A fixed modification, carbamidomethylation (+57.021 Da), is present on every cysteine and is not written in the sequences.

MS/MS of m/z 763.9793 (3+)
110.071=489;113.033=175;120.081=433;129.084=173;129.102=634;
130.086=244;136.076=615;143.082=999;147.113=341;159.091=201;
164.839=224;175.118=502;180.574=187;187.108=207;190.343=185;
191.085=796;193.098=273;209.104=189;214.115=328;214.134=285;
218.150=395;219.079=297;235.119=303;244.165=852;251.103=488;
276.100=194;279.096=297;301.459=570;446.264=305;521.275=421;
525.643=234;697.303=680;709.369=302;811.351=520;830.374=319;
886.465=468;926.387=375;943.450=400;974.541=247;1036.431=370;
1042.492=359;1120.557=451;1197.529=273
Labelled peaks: y1 175.118, y6 709.369, y9 1042.492, y12++ 697.303, y14++ 811.351, y16++ 926.387, y18++ 1036.431, b2 219.079, b3 276.100, a2 191.085, imm(Y) 136.076
Candidates, best first: {"SMGYDDLDYGMMSDYGTGRR": "90%"}
Modified residues: none; Molecular formula: C94H140N26O35S3; Calculated mass: 2288.9137 Da; Precursor error: +1.1 ppm; Bond coverage: 8 of 19; Stretches of unproven order: S1-M2, L7-D8, Y9-M11, M12-D14, Y15-R19

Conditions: Sample source (organism): Sus scrofa domesticus. The proteins underwent trypsin digestion. Which instrument and fragmentation? Q Exactive HF and HCD.